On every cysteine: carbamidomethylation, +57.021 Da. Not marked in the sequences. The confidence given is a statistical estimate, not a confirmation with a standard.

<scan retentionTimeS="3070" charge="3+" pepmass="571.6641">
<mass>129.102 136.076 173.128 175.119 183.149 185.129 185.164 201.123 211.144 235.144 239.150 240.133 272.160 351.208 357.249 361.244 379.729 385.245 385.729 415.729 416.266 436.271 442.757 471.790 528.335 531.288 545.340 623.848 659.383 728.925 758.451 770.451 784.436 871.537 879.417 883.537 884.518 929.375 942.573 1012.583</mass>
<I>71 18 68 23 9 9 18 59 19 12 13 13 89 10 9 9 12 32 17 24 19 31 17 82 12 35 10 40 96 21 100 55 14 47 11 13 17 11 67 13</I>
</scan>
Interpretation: KQPLPHELPQGTLVR, 0.99
PTMs: none; Formula: C77H129N23O21; Monoisotopic mass: 1711.9733 Da; Precursor mass error: -1.7 ppm; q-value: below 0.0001; Measured neutral mass: 1711.970 Da
Assignments:
175.119  y1
239.150  b2-H2O
240.133  b2-NH3
351.208  b6(2+)
385.729  y7(2+)
415.729  b7(2+)
545.340  y5
623.848  y11(2+)
770.451  y7
784.436  y14-NH3(2+)
883.537  y8
1012.583  y9
Apparently also in the isolation window: SLALVKDQLR (2+), giving b2 201.123, b3 272.160, b4 385.245, y4 531.288, y5 659.383, y6 758.451, y7 871.537, y8 942.573

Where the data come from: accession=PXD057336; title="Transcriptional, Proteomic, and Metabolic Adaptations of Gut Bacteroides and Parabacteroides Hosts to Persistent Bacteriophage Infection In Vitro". Enzyme used for proteolysis: trypsin. Note that the data were acquired on Orbitrap Exploris 480 with HCD fragmentation.